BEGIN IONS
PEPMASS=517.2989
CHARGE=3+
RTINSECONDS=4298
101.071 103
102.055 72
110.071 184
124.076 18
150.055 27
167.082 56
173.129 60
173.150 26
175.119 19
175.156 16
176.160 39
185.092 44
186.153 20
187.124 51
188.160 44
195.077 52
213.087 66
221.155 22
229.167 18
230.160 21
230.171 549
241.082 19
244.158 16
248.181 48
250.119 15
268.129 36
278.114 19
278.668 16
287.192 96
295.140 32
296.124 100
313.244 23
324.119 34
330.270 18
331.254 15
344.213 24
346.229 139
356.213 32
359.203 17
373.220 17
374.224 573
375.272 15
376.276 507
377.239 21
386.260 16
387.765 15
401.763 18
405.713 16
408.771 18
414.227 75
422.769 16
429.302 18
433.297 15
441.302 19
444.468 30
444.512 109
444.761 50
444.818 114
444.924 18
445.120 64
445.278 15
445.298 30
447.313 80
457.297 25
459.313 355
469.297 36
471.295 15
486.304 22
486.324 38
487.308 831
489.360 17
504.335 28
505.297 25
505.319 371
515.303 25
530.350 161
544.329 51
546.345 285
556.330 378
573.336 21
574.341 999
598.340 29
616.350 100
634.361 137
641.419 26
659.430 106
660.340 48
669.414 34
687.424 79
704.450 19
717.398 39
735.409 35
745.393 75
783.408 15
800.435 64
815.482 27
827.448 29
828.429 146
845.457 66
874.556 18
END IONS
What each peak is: [(376.276, "y1 +K(tmt)"), (505.319, "y2 +E"), (634.361, "y3 +E"), (735.409, "y4 +T"), (287.192, "b1 +(tmt)-G"), (374.224, "b2 +S"), (487.308, "b3 +I"), (574.341, "b4 +S"), (687.424, "b5 +I"), (815.482, "b6 +Q"), (244.158, "y2-H2O++"), (616.350, "y3-H2O"), (717.398, "y4-H2O"), (359.203, "y4-H2O++"), (845.457, "y5-H2O"), (356.213, "b2-H2O"), (469.297, "b3-H2O"), (556.330, "b4-H2O"), (669.414, "b5-H2O"), (346.229, "a2"), (459.313, "a3"), (546.345, "a4"), (659.430, "a5"), (101.071, "Q immonium"), (102.055, "E immonium"), (230.171, "whole tag")]
What it could be: {"(tmt)-GSISIQTEEK(tmt)": 0.99}
Modified residues: a TMT 6/10/11-plex tag on the N-terminus and a TMT 6/10/11-plex tag on K10
Molecular formula: C61[13C]8H118N14[15N]2O23
Error: -1.0 ppm
Share of listed intensity explained: 68%
Bonds covered: 9 of 9
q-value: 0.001
Protein's organism: Homo sapiens
Residues the ladder does not order: none

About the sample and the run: Organism(s): Homo sapiens. Sample conditions: material: seminal plasma. The proteins were cleaved with trypsin. Run on LTQ Orbitrap Velos, fragmented with HCD.